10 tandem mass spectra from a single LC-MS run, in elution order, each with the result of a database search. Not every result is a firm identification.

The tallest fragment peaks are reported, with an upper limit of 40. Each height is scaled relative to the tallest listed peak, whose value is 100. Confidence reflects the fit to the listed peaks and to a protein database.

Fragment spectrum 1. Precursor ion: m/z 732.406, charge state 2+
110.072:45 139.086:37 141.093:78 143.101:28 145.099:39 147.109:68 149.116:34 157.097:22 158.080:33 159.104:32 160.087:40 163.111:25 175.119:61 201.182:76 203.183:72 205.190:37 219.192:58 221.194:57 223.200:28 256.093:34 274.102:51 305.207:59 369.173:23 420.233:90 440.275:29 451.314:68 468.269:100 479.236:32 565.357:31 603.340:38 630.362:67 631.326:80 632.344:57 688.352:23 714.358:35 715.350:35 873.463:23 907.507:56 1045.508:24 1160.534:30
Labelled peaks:
451.314: y1 +K(itraq8)
565.357: y2 +N
907.507: y6
274.102: b3 +DGT
256.093: b3-18
369.173: b4-18
Sequences that fit: {"DGTIAVGGEVNK(itraq8)": 0.75, "anything else": 0.25}

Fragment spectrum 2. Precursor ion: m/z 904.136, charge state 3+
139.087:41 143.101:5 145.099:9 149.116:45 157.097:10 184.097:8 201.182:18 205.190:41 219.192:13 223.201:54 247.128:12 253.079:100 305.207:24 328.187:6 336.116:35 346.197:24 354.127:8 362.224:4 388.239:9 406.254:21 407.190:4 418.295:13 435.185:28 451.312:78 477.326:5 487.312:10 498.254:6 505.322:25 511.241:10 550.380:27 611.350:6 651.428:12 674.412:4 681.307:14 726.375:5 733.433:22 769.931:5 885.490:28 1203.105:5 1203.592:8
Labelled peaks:
451.312: y1 +K(itraq8)
611.350: y2 +C(cam)
726.375: y3 +D
418.295: b1 +(itraq8)-L
674.412: b4 +AAN
769.931: b12^2
Sequences that fit: {"(itraq8)-LAANPERPSQVAIC(cam)GN(deam)DC(cam)K(itraq8) with an M+1 precursor": 0.40, "(itraq8)-LAANPERPSQVAIC(cam)GNDC(cam)K(itraq8) with an M+2 precursor": 0.35, "anything else": 0.25}
A deamidated peptide is hard to tell from a heavier isotope of the unmodified one.

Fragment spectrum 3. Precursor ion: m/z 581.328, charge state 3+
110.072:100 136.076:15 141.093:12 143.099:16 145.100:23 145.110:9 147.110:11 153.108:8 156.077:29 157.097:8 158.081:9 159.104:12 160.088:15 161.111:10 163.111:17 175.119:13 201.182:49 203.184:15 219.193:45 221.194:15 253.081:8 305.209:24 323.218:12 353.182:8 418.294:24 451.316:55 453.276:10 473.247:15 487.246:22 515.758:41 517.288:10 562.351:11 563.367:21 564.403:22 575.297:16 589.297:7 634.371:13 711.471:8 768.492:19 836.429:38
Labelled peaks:
451.316: y1 +K(itraq8)
564.403: y2 +I
711.471: y3 +F
768.492: y4 +G
453.276: y5^2 +H
418.294: b1 +(itraq8)-I
634.371: b3 +TD
836.429: b5 +SD
487.246: b6^2 +H
515.758: b7^2 +G
589.297: b8^2 +F
110.072: imm. H
Sequences that fit: {"(itraq8)-ITDSDHGFIK(itraq8) with an M+1 precursor": 0.99}
Molecular formula: C64[13C]14H125N19[15N]2O23; Protein's organism: Penaeus vannamei

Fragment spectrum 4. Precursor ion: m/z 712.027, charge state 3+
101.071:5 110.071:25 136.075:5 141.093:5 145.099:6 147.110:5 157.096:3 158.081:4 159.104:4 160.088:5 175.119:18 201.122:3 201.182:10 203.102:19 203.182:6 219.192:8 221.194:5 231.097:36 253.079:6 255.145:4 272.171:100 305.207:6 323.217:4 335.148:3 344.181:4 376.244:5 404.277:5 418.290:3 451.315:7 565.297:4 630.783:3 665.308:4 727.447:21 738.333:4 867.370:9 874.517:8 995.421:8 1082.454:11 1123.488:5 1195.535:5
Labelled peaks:
175.119: y1 +R
727.447: y7
874.517: y8 +F
376.244: b1 +(itraq8)-A
738.333: b4 +C(cam)SD
995.421: b6 +QE
1123.488: b7 +Q
630.783: b8^2 +H
101.071: imm. Q
110.071: imm. H
Sequences that fit: {"(itraq8)-AC(cam)SDQEQHFS(-h2o)GTLIVR": 0.20, "(itraq8)-AC(cam)SDQEQHFSGT(-h2o)LIVR": 0.15, "anything else": 0.65}
The peaks do not settle the modification site.

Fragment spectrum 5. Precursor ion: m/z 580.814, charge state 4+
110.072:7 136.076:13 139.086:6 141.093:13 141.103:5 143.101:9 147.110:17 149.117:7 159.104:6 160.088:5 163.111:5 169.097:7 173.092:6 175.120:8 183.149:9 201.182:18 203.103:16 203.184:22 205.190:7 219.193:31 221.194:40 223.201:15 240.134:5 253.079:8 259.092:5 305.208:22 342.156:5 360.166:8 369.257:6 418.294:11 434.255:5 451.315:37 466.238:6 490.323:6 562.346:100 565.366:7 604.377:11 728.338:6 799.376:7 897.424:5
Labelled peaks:
175.120: y1 +R
466.238: y3 +QY
728.338: y5 +FD
799.376: y6 +A
369.257: b1^2 +(itraq8)-K(itraq8)
490.323: b3^2 +LE
604.377: b5^2 +LD
136.076: imm. Y
Sequences that fit: {"(itraq8)-K(itraq8)LELDAN(deam)QAFDQYR": 0.55, "(itraq8)-K(itraq8)LELDANQ(deam)AFDQYR": 0.15, "(itraq8)-K(itraq8)LELDANQAFDQYR with an M+1 precursor": 0.10, "anything else": 0.20}
A deamidated peptide is hard to tell from a heavier isotope of the unmodified one.

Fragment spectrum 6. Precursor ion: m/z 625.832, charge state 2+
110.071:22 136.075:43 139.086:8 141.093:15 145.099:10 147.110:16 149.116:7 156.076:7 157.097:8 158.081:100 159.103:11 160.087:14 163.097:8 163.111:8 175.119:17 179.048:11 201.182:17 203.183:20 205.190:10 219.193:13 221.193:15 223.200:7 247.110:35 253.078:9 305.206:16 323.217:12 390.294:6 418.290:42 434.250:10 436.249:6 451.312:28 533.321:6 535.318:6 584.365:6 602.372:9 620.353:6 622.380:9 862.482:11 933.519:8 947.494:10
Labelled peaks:
247.110: y2 +PM
434.250: b1 +(itraq8)-E
533.321: b2 +V
620.353: b3 +S
862.482: b5 +LE
933.519: b6 +A
Sequences that fit: {"(itraq8)-EVSLEAAPM": 0.75, "anything else": 0.25}

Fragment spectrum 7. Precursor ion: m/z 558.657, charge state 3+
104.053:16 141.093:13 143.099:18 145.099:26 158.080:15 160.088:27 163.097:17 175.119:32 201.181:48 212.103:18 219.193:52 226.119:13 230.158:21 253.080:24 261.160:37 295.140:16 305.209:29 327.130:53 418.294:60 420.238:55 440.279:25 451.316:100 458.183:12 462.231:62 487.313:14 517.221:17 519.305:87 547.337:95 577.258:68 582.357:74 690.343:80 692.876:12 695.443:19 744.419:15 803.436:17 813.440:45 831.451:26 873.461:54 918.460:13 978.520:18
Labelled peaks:
451.316: y1 +K(itraq8)
582.357: y2 +M
695.443: y3 +L
420.238: b1 +(itraq8)-D
519.305: b2 +V
744.419: b5 +PAG
831.451: b6 +S
978.520: b7 +F
813.440: b6-18
226.119: internal-PAG
104.053: imm. M
Sequences that fit: {"(itraq8)-DVPAGSFLMK(itraq8) with an M+1 precursor": 0.99}
Molecular formula: C62[13C]14H125N17[15N]2O20S; Protein's organism: Penaeus vannamei

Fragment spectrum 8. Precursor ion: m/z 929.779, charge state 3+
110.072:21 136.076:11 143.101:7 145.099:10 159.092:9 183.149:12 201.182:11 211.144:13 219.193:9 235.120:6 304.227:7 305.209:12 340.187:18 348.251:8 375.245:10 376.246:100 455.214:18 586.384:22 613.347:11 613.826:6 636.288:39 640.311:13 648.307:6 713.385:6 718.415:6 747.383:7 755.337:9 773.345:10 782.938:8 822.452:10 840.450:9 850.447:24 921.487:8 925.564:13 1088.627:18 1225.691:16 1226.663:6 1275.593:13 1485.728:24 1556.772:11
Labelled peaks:
648.307: y5
747.383: y6 +V
613.826: b9^2
110.072: imm. H
159.092: imm. W
Sequences that fit: {"(itraq8)-PHLGGTETEWENAQWVADTWR": 0.60, "anything else": 0.40}

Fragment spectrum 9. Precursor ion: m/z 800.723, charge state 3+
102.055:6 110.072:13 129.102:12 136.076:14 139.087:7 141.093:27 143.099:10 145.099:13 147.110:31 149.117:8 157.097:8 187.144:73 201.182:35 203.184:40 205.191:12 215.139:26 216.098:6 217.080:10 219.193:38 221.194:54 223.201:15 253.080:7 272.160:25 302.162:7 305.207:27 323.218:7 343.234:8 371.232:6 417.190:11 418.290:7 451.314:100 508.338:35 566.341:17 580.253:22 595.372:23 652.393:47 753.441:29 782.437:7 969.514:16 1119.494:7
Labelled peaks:
451.314: y1 +K(itraq8)
508.338: y2 +G
595.372: y3 +S
652.393: y4 +G
753.441: y5 +T
969.514: y7 +SE
215.139: b2 +TI
272.160: b3 +G
371.232: b4 +V
1119.494: b11-18
187.144: a2
343.234: a4
129.102: internal-GV-28
157.097: internal-GV
216.098: internal-NT
102.055: imm. E
Sequences that fit: {"TIGVSDDSFNTFFSETGSGK(itraq8)": 0.90}
Molecular formula: C98[13C]7H158N25[15N]O38; Protein's organism: Penaeus vannamei

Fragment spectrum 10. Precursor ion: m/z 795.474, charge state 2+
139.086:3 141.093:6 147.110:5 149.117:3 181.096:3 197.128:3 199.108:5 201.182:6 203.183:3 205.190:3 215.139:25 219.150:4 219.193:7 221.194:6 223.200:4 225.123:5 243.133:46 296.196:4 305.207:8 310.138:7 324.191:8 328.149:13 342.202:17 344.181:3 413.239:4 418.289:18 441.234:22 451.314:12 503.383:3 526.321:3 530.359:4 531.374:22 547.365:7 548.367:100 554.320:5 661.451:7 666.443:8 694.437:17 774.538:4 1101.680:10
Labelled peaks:
451.314: y1 +K(itraq8)
548.367: y2 +P
661.451: y3 +I
774.538: y4 +L
1101.680: y7 +PTE
243.133: b2 +EI
342.202: b3 +V
530.359: y2-18
225.123: b2-18
324.191: b3-18
215.139: a2
181.096: internal-PT-18
199.108: internal-PT
310.138: internal-PTE-18
328.149: internal-PTE
344.181: internal-TEL
441.234: internal-PTEL
554.320: internal-PTELI
Sequences that fit: {"EIVFPTELIPK(itraq8)": 0.99}
Molecular formula: C69[13C]7H124N15[15N]O20; Protein's organism: Penaeus vannamei

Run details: Taxon: Penaeus vannamei. Sample details: material: hepatopancreas; treatment: white spot syndrome virus infection; time: 12 h post infection. The protease here was trypsin. The instrument used was Q Exactive HF.